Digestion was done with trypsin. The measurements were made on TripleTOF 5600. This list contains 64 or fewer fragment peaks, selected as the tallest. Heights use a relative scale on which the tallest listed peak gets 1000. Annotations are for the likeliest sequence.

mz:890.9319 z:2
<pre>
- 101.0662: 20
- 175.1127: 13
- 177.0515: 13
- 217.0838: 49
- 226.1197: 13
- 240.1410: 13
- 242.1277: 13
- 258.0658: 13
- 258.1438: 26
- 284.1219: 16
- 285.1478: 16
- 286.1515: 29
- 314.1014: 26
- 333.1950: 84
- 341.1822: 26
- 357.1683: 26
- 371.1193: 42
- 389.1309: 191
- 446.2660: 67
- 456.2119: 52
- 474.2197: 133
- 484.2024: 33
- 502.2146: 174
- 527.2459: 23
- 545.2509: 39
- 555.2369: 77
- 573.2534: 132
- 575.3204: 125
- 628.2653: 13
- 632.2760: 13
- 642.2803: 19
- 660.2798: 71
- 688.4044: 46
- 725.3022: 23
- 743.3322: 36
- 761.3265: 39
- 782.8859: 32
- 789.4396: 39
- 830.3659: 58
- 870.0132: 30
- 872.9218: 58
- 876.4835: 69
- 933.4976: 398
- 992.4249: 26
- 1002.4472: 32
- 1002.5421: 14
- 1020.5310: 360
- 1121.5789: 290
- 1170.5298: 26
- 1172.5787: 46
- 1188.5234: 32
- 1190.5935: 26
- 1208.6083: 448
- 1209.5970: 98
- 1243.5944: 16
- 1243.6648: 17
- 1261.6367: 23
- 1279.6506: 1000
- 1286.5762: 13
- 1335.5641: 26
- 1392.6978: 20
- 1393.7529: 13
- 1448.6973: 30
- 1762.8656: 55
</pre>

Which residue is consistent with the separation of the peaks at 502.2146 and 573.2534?
Gap 71.0388: alanine (A), residue mass 71.0371.

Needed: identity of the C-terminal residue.
Arginine (R).

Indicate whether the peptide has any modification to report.
Yes, this peptide carries deamidation on N3.

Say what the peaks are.
446.2660 y4
575.3204 y5
688.4044 y6
789.4396 y7
876.4835 y8
933.4976 y9
1020.5310 y10
1121.5789 y11
1208.6083 y12
1279.6506 y13
782.8859 y16++
217.0838 b2
389.1309 b4
502.2146 b5
573.2534 b6
660.2798 b7
761.3265 b8
992.4249 b11
1448.6973 b15
1190.5935 y12-H2O
1261.6367 y13-H2O
314.1014 b3-H2O
371.1193 b4-H2O
484.2024 b5-H2O
555.2369 b6-H2O
642.2803 b7-H2O
743.3322 b8-H2O
830.3659 b9-H2O
1188.5234 b13-H2O
474.2197 a5

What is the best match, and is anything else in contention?
#1 DTN(deam)GIASTSGSTIELSAR	high

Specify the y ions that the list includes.
y4, y5, y6, y7, y8, y9, y10, y11, y12, y13 and y16.